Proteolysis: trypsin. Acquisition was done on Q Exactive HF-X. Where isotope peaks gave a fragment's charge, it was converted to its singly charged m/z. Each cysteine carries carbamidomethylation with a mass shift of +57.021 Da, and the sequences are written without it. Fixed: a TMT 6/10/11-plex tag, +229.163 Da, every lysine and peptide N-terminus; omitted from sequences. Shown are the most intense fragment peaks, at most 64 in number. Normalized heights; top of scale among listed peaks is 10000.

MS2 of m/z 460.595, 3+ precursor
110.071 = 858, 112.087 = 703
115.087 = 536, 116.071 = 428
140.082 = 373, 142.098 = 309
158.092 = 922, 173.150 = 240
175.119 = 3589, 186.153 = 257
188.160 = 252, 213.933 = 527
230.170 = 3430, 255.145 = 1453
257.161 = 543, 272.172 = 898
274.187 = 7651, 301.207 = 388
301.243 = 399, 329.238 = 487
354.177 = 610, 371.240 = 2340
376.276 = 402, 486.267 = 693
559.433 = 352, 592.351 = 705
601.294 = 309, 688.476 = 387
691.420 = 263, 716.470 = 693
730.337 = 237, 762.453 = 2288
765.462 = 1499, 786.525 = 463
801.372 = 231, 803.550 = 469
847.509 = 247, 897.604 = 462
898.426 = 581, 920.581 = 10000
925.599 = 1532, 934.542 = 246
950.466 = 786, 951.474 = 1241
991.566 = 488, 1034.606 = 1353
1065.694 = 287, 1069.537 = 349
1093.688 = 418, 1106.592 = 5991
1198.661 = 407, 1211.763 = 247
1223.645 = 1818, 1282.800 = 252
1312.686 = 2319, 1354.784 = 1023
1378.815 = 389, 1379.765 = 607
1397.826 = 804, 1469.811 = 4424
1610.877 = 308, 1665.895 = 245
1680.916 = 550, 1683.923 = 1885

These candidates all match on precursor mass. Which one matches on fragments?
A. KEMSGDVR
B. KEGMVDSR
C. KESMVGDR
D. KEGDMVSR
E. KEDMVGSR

A. b and y ions matched: 7 for A, 2 for B, 3 for C, 2 for D and 2 for E.

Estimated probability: 0.99
What each peak is: 112.087 -> imm(R-NH3) | 158.092 -> y1-NH3 | 175.119 -> y1 | 230.170 -> whole tag | 257.161 -> y2-NH3 | 274.187 -> y2 | 559.433 -> a1 | 688.476 -> a2 | 716.470 -> b2 | 847.509 -> b3 | 934.542 -> b4 | 991.566 -> b5 | 1106.592 -> b6 | 1379.765 -> p